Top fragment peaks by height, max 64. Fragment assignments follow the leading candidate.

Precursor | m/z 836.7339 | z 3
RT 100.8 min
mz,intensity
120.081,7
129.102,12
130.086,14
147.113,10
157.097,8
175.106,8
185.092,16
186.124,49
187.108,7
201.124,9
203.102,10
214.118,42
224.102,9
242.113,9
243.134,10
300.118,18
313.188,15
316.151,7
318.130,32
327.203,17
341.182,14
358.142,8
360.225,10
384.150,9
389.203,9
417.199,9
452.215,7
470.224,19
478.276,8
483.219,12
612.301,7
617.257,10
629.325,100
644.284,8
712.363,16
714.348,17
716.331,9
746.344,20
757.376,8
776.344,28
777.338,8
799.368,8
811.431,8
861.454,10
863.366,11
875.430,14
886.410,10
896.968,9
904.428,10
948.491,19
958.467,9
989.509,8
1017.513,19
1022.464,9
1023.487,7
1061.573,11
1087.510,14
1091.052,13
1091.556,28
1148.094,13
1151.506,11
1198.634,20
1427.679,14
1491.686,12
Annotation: 147.113 [y1], 360.225 [y3], 629.325 [y6], 875.430 [y8], 1022.464 [y9], 1151.506 [y10], 1491.686 [y14], 746.344 [y14++], 203.102 [b2], 318.130 [b3], 417.199 [b4], 904.428 [b9], 1017.513 [b10], 129.102 [y1-H2O], 130.086 [y1-NH3], 612.301 [y6-NH3], 712.363 [y7-CH4SO], 811.431 [y8-CH4SO], 1087.510 [y10-CH4SO], 1427.679 [y14-CH4SO], 714.348 [y14-CH4SO++], 958.467 [y18-H2O++], 185.092 [b2-H2O], 300.118 [b3-H2O], 644.284 [b7-H2O], 757.376 [b8-H2O], 886.410 [b9-H2O], 175.106 [a2], 389.203 [a4], 989.509 [a10], 157.097 [internal GV], 186.124 [internal NV-CO], 201.124 [internal VT], 214.118 [internal NV], 224.102 [internal PSG-H2O], 242.113 [internal PSG], 243.134 [internal IE], 316.151 [internal TDV], 341.182 [internal PSGV], 384.150 [internal PGDN], 470.224 [internal PSGVE], 483.219 [internal PGDNV], 617.257 [internal PSGVEM(ox)]
Putative peptide: TTDVTGSIELPSGVEM(ox)VM(ox)PGDNVK (fairly confident, 90%)
PTMs: oxidation on M16 and oxidation on M18 | Precursor error: +1.1 ppm | Matched intensity: 72% | Protein: Elongation factor Tu (tuf, A0AAI8QHM7) | Position in protein: 340-363 | Species: Helicobacter cinaedi | Measured neutral mass: 2507.180 Da | Residues the ladder does not order: T5-E9, P11-V14, V17-M18, P19-D21, N22-V23

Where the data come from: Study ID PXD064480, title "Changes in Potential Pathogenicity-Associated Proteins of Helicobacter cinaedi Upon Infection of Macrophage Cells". Source species: Helicobacter cinaedi CCUG 18818 = ATCC BAA-847. Experimental condition: strain: ATCC BAA-847. Digested with trypsin. The measurements were made on Q Exactive HF.